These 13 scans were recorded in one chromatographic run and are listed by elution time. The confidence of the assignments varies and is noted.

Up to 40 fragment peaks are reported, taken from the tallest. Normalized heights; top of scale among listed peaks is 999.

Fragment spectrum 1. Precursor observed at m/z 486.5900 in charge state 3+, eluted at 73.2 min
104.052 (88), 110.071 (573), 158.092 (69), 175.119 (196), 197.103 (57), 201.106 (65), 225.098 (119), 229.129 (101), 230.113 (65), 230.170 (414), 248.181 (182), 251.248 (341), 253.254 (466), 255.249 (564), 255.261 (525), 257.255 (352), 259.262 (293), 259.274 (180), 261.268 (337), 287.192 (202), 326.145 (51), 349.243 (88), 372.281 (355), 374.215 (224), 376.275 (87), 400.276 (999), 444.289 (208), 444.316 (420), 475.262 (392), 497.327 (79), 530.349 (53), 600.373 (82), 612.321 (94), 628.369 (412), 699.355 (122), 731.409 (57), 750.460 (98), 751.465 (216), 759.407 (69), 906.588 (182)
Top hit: [+229.1629]-GIPMMSHTGAAR (secure)
Calculated mass: 1456.7482 Da
Matched intensity: 51%
Protein: Peroxisomal trans-2-enoyl-CoA reductase (MGAL_10B018860, A0A8B6DQA6)
Explained peaks: 104.052 [imm. M]; 110.071 [imm. H]; 158.092 [y1-NH3+]; 175.119 [y1+]; 197.103 [internal-SH-CO]; 225.098 [internal-SH]; 229.129 [y2-NH3+]; 230.113 [internal-TGA]; 230.170 [intact tag]; 287.192 [b1+]; 326.145 [internal-SHT]; 372.281 [a2+]; 374.215 [y4+]; 400.276 [b2+]; 475.262 [y5+]; 497.327 [b3+]; 600.373 [a4+]; 612.321 [y6+]; 628.369 [b4+]; 699.355 [y7+]; 731.409 [a5+]; 759.407 [b5+]

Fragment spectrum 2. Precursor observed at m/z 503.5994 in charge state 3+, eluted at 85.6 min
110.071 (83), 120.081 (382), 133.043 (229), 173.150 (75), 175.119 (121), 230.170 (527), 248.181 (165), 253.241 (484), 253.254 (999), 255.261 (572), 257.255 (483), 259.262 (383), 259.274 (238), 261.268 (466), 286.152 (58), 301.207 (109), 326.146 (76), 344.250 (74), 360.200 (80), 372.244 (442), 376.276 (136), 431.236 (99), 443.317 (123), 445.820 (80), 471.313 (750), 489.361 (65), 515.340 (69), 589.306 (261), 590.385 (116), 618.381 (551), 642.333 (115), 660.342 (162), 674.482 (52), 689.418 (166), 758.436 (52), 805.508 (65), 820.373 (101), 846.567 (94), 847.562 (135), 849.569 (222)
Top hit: [+229.1629]-AAVFAC[+57.0215]AGTAGQR (secure)
Calculated mass: 1507.7768 Da
Matched intensity: 47%
Explained peaks: 120.081 [imm. F]; 133.043 [imm. C(cam)]; 175.119 [y1+]; 230.170 [intact tag]; 286.152 [y2-NH3+]; 301.207 [b1+]; 344.250 [a2+]; 360.200 [y3+]; 372.244 [b2+]; 431.236 [y4+]; 443.317 [a3+]; 471.313 [b3+]; 589.306 [y6+]; 590.385 [a4+]; 618.381 [b4+]; 642.333 [y7-H2O+]; 660.342 [y7+]; 689.418 [b5+]; 820.373 [y8+]

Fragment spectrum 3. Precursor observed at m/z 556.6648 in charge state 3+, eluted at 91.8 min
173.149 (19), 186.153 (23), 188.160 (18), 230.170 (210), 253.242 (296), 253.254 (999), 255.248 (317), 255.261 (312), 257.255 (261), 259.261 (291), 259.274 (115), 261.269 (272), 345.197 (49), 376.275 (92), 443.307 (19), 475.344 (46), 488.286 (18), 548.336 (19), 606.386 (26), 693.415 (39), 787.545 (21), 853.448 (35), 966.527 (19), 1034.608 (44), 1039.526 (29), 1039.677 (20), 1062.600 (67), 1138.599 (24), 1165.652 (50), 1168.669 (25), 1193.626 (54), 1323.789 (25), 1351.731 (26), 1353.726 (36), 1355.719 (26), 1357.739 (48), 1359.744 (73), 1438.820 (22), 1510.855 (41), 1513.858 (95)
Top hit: [+229.1629]-DK[+229.1629]LC[+57.0215]SMVK[+229.1629] (probable)
Calculated mass: 1666.9719 Da
Matched intensity: 16%
Protein: Small ribosomal subunit protein eS1 (MGAL_10B057105, A0A8B6CX88)
Explained peaks: 230.170 [intact tag]; 345.197 [b1+]; 376.275 [y1+]; 475.344 [y2+]; 488.286 [b4++]; 606.386 [y3+]; 693.415 [y4+]; 787.545 [a3+]; 853.448 [y5+]; 966.527 [y6+]; 1034.608 [a5+]; 1062.600 [b5+]; 1323.789 [y7+]

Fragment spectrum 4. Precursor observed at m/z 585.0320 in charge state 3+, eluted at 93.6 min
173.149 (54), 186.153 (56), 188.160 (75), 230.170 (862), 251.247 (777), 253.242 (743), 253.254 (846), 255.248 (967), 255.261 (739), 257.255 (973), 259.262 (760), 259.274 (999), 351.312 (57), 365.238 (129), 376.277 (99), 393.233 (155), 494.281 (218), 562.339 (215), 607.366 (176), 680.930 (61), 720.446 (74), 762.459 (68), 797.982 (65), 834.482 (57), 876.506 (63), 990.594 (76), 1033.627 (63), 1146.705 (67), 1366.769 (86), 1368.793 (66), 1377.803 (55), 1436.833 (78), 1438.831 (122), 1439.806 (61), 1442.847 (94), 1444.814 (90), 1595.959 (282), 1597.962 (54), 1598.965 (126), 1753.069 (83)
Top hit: [+229.1629]-YTILNK[+229.1629]GEK[+229.1629] (probable)
Calculated mass: 1752.0754 Da
Matched intensity: 22%
Protein: Cytochrome c oxidase subunit 5b (MGAL_10B081062, A0A8B6G2D2)
Explained peaks: 230.170 [intact tag]; 365.238 [a1+]; 376.277 [y1+]; 393.233 [b1+]; 494.281 [b2+]; 562.339 [y3+]; 607.366 [b3+]; 680.930 [y8++]; 720.446 [b4+]; 834.482 [b5+]; 1033.627 [y5+]; 1146.705 [y6+]; 1377.803 [b8+]; 1753.069 [precursor+]

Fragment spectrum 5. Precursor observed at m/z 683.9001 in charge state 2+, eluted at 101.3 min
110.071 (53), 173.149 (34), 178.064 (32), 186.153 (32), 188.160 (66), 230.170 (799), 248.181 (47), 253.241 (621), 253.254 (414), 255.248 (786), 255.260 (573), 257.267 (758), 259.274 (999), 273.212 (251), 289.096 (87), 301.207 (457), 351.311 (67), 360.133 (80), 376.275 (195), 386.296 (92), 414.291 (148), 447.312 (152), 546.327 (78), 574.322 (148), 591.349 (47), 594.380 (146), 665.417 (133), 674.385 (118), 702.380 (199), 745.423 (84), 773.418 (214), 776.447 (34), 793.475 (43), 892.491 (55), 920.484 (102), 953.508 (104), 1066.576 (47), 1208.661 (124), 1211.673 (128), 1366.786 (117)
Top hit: [+229.1629]-AIC[+57.0215]QAFAK[+229.1629] (secure)
Calculated mass: 1365.7844 Da
Matched intensity: 43%
Protein: (3R)-3-hydroxyacyl-CoA dehydrogenase (MGAL_10B084189, A0A8B6CCU6)
Explained peaks: 230.170 [intact tag]; 273.212 [a1+]; 301.207 [b1+]; 360.133 [internal-C[+57.0215]QA]; 376.275 [y1+]; 386.296 [a2+]; 414.291 [b2+]; 447.312 [y2+]; 546.327 [a3+]; 574.322 [b3+]; 594.380 [y3+]; 665.417 [y4+]; 674.385 [a4+]; 702.380 [b4+]; 745.423 [a5+]; 773.418 [b5+]; 776.447 [y5-NH3+]; 793.475 [y5+]; 892.491 [a6+]; 920.484 [b6+]; 953.508 [y6+]; 1366.786 [precursor+]

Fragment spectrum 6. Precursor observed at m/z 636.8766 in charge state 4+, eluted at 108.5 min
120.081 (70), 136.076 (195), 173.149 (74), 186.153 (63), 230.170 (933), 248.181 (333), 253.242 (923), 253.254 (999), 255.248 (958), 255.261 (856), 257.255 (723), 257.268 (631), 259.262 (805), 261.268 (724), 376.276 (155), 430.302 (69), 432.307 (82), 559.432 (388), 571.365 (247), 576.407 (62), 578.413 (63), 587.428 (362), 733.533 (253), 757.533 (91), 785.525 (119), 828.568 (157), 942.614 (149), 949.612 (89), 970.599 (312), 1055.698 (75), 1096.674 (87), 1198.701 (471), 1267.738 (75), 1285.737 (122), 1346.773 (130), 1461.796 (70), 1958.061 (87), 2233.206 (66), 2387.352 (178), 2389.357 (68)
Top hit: [+229.1629]-K[+229.1629]PTANLDSYFTDK[+229.1629]K[+229.1629] (secure)
Calculated mass: 2543.4771 Da
Matched intensity: 34%
Protein: Calnexin (MGAL_10B072032, A0A8B6F1Q0)
Explained peaks: 120.081 [imm. F]; 136.076 [imm. Y]; 230.170 [intact tag]; 376.276 [y1+]; 559.432 [a1+]; 587.428 [b1+]; 733.533 [y2+]; 757.533 [a3+]; 785.525 [b3+]; 942.614 [a5+]; 949.612 [y4+]; 970.599 [b5+]; 1096.674 [y5+]; 1198.701 [b7+]; 1267.738 [b8-H2O+]; 1285.737 [b8+]; 1346.773 [y7+]; 1461.796 [y8+]; 1958.061 [y13+]

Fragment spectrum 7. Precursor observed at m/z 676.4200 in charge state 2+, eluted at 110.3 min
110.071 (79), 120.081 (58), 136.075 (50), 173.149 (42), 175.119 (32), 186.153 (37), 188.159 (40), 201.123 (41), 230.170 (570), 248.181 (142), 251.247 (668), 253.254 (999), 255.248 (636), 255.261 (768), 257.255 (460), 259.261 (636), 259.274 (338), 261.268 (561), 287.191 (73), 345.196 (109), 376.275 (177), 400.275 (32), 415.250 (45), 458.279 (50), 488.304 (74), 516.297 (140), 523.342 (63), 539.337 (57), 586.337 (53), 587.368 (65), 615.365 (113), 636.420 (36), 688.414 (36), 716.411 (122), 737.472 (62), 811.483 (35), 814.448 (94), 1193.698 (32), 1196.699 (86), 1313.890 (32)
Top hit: [+229.1629]-GQTVTLFK[+229.1629] (probable)
Calculated mass: 1350.8277 Da
Matched intensity: 22%
Protein: GRIP and coiled-coil domain-containing protein 2 (MGAL_10B069460, A0A8B6BK67)
Explained peaks: 120.081 [imm. F]; 230.170 [intact tag]; 287.191 [b1+]; 376.275 [y1+]; 415.250 [b2+]; 488.304 [a3+]; 516.297 [b3+]; 523.342 [y2+]; 587.368 [a4+]; 615.365 [b4+]; 636.420 [y3+]; 688.414 [a5+]; 716.411 [b5+]; 737.472 [y4+]; 811.483 [b6-H2O+]

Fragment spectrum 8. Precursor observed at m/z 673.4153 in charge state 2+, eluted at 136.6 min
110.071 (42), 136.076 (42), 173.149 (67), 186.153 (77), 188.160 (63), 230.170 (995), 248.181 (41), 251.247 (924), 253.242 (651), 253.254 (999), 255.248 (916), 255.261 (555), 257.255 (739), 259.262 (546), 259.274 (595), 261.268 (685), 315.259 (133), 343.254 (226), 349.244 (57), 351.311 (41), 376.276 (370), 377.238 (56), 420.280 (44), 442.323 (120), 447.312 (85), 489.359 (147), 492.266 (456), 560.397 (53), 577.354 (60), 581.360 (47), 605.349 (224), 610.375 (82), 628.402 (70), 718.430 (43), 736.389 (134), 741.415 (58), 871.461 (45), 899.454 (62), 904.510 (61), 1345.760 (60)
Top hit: [+229.1629]-LVWLNDK[+229.1629] (probable)
Calculated mass: 1344.8171 Da
Matched intensity: 21%
Protein: Actin-interacting protein 1 (MGAL_10B076930, A0A8B6HDB4)
Explained peaks: 230.170 [intact tag]; 315.259 [a1+]; 343.254 [b1+]; 376.276 [y1+]; 442.323 [b2+]; 605.349 [y3+]; 628.402 [b3+]; 718.430 [y4+]; 904.510 [y5+]

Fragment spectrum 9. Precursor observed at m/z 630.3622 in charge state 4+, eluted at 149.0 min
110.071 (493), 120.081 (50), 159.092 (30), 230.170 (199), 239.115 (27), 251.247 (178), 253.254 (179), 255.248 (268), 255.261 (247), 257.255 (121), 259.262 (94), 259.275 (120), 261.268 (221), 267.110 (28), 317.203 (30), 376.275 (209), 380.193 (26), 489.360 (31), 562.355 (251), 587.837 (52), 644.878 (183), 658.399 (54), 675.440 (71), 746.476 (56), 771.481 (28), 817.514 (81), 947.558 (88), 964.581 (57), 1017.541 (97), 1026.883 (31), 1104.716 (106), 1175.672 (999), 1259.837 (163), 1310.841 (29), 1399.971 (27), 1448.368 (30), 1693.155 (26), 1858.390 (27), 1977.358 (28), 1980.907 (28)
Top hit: [+229.1629]-SK[+229.1629]DGTIDIHEFAALWK[+229.1629] (secure)
Calculated mass: 2517.4200 Da
Matched intensity: 57%
Protein: Peflin (MGAL_10B015929, A0A8B6D0Y6)
Explained peaks: 110.071 [imm. H]; 120.081 [imm. F]; 159.092 [imm. W]; 230.170 [intact tag]; 239.115 [internal-HE-CO]; 267.110 [internal-HE]; 317.203 [b1+]; 376.275 [y1+]; 380.193 [internal-IHE]; 562.355 [y2+]; 644.878 [b8++]; 675.440 [y3+]; 746.476 [y4+]; 771.481 [b3-H2O+]; 817.514 [y5+]; 947.558 [b5+]; 964.581 [y6+]; 1175.672 [b7+]

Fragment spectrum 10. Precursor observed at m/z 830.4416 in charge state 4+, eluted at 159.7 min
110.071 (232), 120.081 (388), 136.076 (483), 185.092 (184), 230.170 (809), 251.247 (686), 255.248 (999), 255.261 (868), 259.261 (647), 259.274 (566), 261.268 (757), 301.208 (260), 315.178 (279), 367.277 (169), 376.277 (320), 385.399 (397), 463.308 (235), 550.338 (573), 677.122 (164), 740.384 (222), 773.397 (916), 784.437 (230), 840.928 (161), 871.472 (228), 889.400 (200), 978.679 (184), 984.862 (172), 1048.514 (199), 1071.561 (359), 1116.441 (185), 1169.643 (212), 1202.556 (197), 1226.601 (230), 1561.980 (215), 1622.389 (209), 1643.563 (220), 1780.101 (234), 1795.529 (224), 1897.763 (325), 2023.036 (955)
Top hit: [+229.1629]-AYFEGQEFVRPPSLGGSVPSLSSFSSK[+229.1629] (probable)
Calculated mass: 3317.7338 Da
Matched intensity: 25%
Protein: 2-oxoglutarate dehydrogenase, mitochondrial (MGAL_10B090584, A0A8B6D0A9)
Explained peaks: 120.081 [imm. F]; 136.076 [imm. Y]; 230.170 [intact tag]; 301.208 [b1+]; 376.277 [y1+]; 463.308 [y2+]; 550.338 [y3+]; 740.384 [b4+]; 784.437 [y5+]; 871.472 [y6+]

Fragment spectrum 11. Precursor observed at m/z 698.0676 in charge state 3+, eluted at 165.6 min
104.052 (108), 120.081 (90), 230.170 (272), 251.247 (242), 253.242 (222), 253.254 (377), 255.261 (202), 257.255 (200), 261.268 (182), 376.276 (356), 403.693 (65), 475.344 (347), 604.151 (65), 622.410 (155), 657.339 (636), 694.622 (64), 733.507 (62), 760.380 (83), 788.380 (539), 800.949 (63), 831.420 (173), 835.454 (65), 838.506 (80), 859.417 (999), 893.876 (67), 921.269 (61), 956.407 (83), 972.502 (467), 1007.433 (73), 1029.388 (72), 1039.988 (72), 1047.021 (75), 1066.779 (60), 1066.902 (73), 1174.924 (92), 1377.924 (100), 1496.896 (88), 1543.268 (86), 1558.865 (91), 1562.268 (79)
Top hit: [+229.1629]-SQPDMAILAVNTFVK[+229.1629] (secure)
Calculated mass: 2091.1804 Da
Matched intensity: 58%
Protein: AP-1 complex subunit beta-1 (MGAL_10B027472, A0A8B6DB68)
Explained peaks: 104.052 [imm. M]; 120.081 [imm. F]; 230.170 [intact tag]; 376.276 [y1+]; 475.344 [y2+]; 622.410 [y3+]; 657.339 [b4+]; 760.380 [a5+]; 788.380 [b5+]; 831.420 [a6+]; 859.417 [b6+]; 972.502 [b7+]

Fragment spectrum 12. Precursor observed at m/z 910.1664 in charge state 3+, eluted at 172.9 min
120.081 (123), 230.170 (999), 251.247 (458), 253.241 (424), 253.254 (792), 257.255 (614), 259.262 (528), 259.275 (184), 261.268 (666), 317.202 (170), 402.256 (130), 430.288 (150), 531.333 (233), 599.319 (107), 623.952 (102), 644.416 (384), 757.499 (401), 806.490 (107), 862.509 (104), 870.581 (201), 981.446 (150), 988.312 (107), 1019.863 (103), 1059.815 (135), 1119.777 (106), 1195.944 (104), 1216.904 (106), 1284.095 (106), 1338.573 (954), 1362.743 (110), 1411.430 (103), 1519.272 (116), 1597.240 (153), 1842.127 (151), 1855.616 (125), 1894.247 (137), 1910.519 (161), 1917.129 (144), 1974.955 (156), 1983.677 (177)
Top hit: [+229.1629]-SITLLLYK[+229.1629]PMEGC[+57.0215]FEEIAR (probable)
Calculated mass: 2727.4745 Da
Matched intensity: 38%
Explained peaks: 120.081 [imm. F]; 230.170 [intact tag]; 317.202 [b1+]; 430.288 [b2+]; 531.333 [b3+]; 599.319 [y5-H2O+]; 644.416 [b4+]; 757.499 [b5+]; 870.581 [b6+]; 981.446 [y8+]; 1338.573 [y11+]

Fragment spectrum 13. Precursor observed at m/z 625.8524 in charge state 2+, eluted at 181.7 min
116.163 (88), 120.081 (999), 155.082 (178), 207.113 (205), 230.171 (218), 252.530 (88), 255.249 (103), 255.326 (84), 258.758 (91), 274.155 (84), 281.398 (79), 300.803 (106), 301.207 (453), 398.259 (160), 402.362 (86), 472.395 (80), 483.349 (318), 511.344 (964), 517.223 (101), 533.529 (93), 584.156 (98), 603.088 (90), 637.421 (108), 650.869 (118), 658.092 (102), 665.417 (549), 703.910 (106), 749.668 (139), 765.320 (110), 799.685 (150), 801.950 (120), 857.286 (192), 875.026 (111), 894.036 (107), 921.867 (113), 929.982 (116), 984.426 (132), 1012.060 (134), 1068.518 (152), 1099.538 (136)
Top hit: [+229.1629]-APLPGFSSFV (outside chance)
Explained peaks: 120.081 [imm. F]; 155.082 [internal-PG]; 230.171 [intact tag]; 301.207 [b1+]; 398.259 [b2+]; 483.349 [a3+]; 511.344 [b3+]; 637.421 [a5+]; 665.417 [b5+]

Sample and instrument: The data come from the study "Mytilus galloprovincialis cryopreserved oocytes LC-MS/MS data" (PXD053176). The sample was obtained from Mytilus galloprovincialis. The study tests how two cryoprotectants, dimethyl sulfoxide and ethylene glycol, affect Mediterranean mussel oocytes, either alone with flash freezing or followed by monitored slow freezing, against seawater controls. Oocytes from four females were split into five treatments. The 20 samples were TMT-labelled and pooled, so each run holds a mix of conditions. Sample conditions: material: oocytes; multiplexed conditions: seawater control, DMSO 1.5 M, ethylene glycol 1.5 M, each cryoprotectant with flash freezing or monitored slow freezing; fraction: 7. Proteins were subjected to digestion with trypsin. Acquisition instrument: LTQ Orbitrap Elite.